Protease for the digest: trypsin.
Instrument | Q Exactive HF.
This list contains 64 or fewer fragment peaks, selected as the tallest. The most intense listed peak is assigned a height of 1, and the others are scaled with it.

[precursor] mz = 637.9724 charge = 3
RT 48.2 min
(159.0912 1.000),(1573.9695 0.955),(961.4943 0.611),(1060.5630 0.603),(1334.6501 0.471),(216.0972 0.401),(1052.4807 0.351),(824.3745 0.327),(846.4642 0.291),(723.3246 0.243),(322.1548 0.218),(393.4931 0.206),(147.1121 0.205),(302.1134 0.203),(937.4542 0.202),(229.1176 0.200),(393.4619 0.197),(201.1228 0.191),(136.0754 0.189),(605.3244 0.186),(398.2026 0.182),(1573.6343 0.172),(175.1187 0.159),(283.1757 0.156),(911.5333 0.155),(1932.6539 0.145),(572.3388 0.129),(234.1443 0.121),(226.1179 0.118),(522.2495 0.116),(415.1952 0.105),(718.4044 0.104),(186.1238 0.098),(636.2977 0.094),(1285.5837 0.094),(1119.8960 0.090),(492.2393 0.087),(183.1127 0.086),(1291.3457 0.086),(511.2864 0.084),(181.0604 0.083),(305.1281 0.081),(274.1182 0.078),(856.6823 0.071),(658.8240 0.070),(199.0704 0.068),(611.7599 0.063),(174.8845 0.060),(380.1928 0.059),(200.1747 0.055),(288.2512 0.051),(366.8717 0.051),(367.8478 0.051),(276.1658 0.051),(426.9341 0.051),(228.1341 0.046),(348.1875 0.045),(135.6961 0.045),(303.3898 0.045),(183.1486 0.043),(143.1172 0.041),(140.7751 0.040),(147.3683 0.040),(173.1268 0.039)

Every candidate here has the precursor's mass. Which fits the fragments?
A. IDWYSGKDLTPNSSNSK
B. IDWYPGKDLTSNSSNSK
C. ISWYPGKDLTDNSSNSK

B: IDWYPGKDLTSNSSNSK. Looking at matched b and y ions, we get 8 for A, 12 for B and 7 for C.

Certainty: 99%
What each peak is: 136.0754 [immonium Y], 147.1121 [y1], 159.0912 [immonium W], 201.1228 [a2], 229.1176 [b2], 234.1443 [y2], 283.1757 [internal PGK], 348.1875 [y3], 398.2026 [internal PGKD], 415.1952 [b3], 511.2864 [internal PGKDL], 522.2495 [y5], 636.2977 [y6], 658.8240 [y13-H2O++], 723.3246 [y7], 824.3745 [y8], 937.4542 [y9], 1052.4807 [y10], 1334.6501 [y13]